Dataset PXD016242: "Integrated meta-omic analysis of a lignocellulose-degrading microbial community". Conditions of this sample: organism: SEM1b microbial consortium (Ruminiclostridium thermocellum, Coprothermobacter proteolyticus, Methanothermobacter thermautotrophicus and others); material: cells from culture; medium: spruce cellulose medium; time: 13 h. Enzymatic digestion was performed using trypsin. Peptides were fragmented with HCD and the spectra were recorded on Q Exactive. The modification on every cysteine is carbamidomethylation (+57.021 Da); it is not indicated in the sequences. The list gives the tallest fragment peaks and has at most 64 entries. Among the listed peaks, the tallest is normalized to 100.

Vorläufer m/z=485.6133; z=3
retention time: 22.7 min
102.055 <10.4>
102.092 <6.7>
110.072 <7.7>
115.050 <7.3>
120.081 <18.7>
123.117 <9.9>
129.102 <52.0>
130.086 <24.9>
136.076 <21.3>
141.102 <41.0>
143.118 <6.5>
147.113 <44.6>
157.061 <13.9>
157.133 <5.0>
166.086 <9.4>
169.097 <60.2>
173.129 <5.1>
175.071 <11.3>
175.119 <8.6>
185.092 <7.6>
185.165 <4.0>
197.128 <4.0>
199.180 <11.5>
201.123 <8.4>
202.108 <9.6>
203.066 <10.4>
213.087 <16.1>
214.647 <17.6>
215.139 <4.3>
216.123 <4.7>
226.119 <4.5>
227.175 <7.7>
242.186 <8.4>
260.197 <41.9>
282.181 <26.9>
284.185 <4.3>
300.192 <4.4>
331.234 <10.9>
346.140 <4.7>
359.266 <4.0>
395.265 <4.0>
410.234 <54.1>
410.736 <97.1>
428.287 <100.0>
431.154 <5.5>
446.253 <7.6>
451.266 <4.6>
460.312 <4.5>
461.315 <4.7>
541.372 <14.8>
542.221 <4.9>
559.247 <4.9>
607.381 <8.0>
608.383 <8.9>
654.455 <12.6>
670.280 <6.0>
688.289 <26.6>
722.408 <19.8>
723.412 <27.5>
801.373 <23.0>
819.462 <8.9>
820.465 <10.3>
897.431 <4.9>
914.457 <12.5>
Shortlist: {"SDNNKEILIPALK": "99%"}
Modified residues: none
Calculated monoisotopic mass: 1453.8140 Da
Mass error: +2.8 ppm
Cleavages seen: 10 of 12
From protein: Ribosome maturation factor RimM (rimM, A3DDH3)
Residues: 136-148
Residues whose order the peaks leave open: S1-D2
Peak assignments: immonium E 102.06 | y_1-H2O 129.10 | y_1-NH3 130.09 | y_1 147.11 | a_2 175.07 | b_2 203.07 | y_4++ 214.65 | y_2-H2O 242.19 | y_2 260.20 | int. IPA 282.18 | y_3 331.23 | int. LIPA 395.27 | y_4 428.29 | b_4 431.15 | y_5 541.37 | b_5-NH3 542.22 | b_5 559.25 | y_6 654.46 | b_6-H2O 670.28 | b_6 688.29 | b_7 801.37 | b_8-NH3 897.43 | b_8 914.46